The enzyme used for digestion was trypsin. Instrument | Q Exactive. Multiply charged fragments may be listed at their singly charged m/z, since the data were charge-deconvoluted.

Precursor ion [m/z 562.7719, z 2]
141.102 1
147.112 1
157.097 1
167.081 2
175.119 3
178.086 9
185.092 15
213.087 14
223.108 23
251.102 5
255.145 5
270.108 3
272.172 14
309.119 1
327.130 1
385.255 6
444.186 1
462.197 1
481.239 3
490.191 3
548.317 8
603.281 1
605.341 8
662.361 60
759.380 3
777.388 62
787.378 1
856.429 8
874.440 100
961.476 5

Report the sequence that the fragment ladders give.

Precursor at m/z 562.7719 and 2+, hence neutral mass 1123.529 Da.

y series from the C-terminal end, starting value H2O + H+ (19.018):
y1 175.119: +156.101 = R
y2 272.172: +97.053 = P
y3 385.255: +113.083 = L/I
y4 548.317: +163.062 = Y
y5 605.341: +57.024 = G
y6 662.361: +57.020 = G
y7 777.388: +115.027 = D
y8 874.440: +97.052 = P
y9 961.476: +87.036 = S
Last y -> MH+ (whole peptide): 163.06 = Y

We match the spectrum to YSPDGGYIPR, calculated mass 1123.530 Da. The steps do not tell L from I, so the letters chosen there are not shown by the ladders.

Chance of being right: 99%
Fragment matches:
175.119 y1
272.172 y2
385.255 y3
548.317 y4
605.341 y5
662.361 y6
777.388 y7
874.440 y8
961.476 y9
481.239 y9++
251.102 b2
255.145 y2-NH3
759.380 y7-H2O
856.429 y8-H2O
223.108 a2
157.097 internal SP-CO
167.081 internal SP-H2O
185.092 internal SP
213.087 internal PD
270.108 internal PDG
327.130 internal PDGG
490.191 internal PDGGY